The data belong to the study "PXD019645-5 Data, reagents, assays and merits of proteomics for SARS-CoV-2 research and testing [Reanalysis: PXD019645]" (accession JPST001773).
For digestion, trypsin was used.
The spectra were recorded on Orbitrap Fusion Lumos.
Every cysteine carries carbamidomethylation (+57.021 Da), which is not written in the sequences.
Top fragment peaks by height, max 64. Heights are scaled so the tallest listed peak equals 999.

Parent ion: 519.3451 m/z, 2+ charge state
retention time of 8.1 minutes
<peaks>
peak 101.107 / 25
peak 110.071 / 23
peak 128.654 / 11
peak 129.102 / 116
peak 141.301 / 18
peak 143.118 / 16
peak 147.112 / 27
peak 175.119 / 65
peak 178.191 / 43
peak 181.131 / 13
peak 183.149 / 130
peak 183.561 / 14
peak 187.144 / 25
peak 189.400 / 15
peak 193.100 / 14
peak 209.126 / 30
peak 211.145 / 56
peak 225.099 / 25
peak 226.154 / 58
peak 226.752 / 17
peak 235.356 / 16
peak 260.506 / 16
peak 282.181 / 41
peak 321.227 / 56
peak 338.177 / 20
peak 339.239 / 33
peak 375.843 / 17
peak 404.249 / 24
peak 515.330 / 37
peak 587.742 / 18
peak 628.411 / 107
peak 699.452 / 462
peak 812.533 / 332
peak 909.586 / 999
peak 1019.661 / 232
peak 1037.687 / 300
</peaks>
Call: KPIALNIIR
ID confidence: 99%
Modified residues: none; Formula: C48H88N14O11; Theoretical neutral mass: 1036.6757 Da; Error: -0.1 ppm; Share of listed intensity explained: 79%; Cleavages seen: 6 of 8; Neutral mass: 1036.676 Da
Fragment ions:
101.107 a1
175.119 y1
183.149 int. PI-CO
209.126 b2-NH3
211.145 int. PI
226.154 b2
282.181 int. PIA
321.227 b3-H2O
339.239 b3
515.330 y4
628.411 y5
699.452 y6
812.533 y7
909.586 y8
1037.687 p